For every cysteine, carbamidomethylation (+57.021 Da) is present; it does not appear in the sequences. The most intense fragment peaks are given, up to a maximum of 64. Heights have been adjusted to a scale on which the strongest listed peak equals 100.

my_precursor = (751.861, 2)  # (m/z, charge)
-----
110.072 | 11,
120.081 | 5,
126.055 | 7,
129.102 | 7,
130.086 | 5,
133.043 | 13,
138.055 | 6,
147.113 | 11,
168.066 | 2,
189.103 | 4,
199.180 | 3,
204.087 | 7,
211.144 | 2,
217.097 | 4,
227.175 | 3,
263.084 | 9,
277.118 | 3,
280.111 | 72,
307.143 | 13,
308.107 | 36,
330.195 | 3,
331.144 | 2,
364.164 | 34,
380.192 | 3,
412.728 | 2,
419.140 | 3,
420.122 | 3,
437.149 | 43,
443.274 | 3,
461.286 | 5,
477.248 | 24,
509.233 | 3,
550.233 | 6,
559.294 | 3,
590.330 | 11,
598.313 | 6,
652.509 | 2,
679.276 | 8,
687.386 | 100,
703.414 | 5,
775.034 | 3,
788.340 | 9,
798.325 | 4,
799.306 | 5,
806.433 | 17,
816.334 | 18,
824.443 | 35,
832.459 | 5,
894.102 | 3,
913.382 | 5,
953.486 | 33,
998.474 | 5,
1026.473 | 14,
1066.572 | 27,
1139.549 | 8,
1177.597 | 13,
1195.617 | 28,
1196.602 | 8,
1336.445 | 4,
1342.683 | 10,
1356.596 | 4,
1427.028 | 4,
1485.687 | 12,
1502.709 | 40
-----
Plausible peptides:
* CFELEHPIIGCK, probability 99%
PTMs: only the fixed ones
Elemental formula: C66H103N17O19S2
Calculated mass: 1501.7058 Da
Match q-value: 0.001
Source protein: Phospholipase A2 (LOC724436, A0A7M7LKE8)
Position in protein: 134-145
Protein's organism: Apis mellifera
Precursor neutral mass: 1501.707 Da
Order not shown by the fragments: none
Ions assigned:
147.113,y1
307.143,y2
364.164,y3
477.248,y4
590.330,y5
687.386,y6
824.443,y7
412.728,y7^2
953.486,y8
1066.572,y9
1195.617,y10
598.313,y10^2
1342.683,y11
308.107,b2
437.149,b3
550.233,b4
679.276,b5
816.334,b6
913.382,b7
1026.473,b8
1139.549,b9
1356.596,b11
129.102,y1-H2O
130.086,y1-NH3
1177.597,y10-H2O
419.140,b3-H2O
798.325,b6-H2O
133.043,a1
280.111,a2
788.340,a6
998.474,a8
1502.709,precursor
199.180,internal-II-CO
211.144,internal-PI
227.175,internal-II
277.118,internal-FE
331.144,internal-IGC
380.192,internal-LEH
461.286,internal-HPII
509.233,internal-ELEH
110.072,immonium H
120.081,immonium F

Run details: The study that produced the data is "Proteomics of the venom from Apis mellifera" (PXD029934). The sample was prepared from Apis mellifera. Crude venom squeezed from glands and reservoirs into water; reduced, alkylated, trypsin-digested, desalted on C18; nano-LC on Acclaim PepMap C18 (123 min gradient) with Q Exactive HF-X, label-free data-dependent acquisition. Experimental condition: material: crude venom. Cleavage enzyme: trypsin. The instrument in this experiment was Q Exactive HF-X.